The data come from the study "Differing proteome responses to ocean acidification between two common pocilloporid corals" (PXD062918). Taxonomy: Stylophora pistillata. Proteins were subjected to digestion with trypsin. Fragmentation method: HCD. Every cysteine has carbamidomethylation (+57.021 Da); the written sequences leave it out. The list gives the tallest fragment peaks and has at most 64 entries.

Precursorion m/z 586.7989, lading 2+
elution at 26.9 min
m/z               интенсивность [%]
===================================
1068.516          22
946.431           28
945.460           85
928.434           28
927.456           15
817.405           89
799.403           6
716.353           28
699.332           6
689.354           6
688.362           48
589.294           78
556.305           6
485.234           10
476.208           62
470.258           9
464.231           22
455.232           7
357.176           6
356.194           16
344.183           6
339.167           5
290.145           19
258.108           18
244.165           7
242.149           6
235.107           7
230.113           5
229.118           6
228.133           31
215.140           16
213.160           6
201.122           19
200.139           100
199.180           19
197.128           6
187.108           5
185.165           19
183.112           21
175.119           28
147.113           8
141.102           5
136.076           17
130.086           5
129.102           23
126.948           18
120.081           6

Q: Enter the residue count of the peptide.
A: Its length is 10 residues.

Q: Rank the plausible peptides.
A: NLQEVIGEDR (confident, 99%)

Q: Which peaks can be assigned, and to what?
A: 175.119 y1 +R, 290.145 y2 +D, 476.208 y4 +GE, 589.294 y5 +I, 688.362 y6 +V, 817.405 y7 +E, 945.460 y8 +Q, 228.133 b2 +NL, 356.194 b3 +Q, 485.234 b4 +E, 927.456 y8-H2O, 928.434 y8-NH3, 464.231 y8-H2O++, 339.167 b3-NH3, 200.139 a2, 185.165 internal VI-CO, 201.122 internal EV-CO, 213.160 internal VI, 229.118 internal EV, 230.113 internal QE-CO, 242.149 internal LQ, 258.108 internal QE, 357.176 internal QEV, 470.258 internal LQEV

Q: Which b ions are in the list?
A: b2, b3 and b4.

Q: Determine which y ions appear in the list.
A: y1, y2, y4, y5, y6, y7 and y8.

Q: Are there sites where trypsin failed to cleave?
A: It has none.